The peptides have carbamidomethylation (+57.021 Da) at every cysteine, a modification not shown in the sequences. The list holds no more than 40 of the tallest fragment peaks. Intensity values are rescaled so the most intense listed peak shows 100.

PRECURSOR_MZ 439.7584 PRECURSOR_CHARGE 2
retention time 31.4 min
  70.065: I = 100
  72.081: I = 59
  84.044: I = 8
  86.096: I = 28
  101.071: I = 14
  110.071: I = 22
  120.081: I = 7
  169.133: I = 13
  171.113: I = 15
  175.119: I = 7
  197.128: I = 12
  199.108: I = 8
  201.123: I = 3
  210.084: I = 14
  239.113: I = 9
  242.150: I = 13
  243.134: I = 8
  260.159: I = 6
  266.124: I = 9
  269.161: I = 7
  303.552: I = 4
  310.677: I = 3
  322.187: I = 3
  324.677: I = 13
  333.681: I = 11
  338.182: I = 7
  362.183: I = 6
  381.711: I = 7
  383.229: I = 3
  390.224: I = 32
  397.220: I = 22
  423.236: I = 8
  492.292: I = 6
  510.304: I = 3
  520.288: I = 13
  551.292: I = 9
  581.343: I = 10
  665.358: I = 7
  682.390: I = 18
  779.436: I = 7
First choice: VPTAIHQL
Certainty: very high
Other candidates: none close
Modifications: none | Chemical formula: C40H67N11O11 | Error: +0.1 ppm | Intensity explained: 82% | Organism: Homo sapiens | Neutral mass: 877.502 Da | Termini: one end was not made by the enzyme
Assigned peaks:
immonium P 70.065
immonium V 72.081
y7++ 390.224
immonium L/I 86.096
immonium H 110.071
y3 397.220
y6 682.390
internal-PT-CO 171.113
immonium Q 101.071
a2 169.133
y2-H2O 242.150
internal-PTAIH 520.288
b2 197.128
y5 581.343
internal-HQ 266.124
internal-TAIH 423.236
internal-PT 199.108
immonium Q-NH3 84.044
y2-NH3 243.134
y7 779.436
y7-NH3++ 381.711
y6-NH3 665.358
y2 260.159
y4-H2O 492.292
internal-AIH 322.187
y4 510.304
internal-PTAI 383.229

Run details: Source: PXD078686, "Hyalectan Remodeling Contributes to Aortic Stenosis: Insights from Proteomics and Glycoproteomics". Species sampled: Homo sapiens. Conditions of this sample: material: aortic valve leaflet; extract: 4 M guanidine hydrochloride extract (core matrisome), deglycosylated. Enzyme used for proteolysis: trypsin. MS2 spectra: HCD, acquired on Q Exactive HF.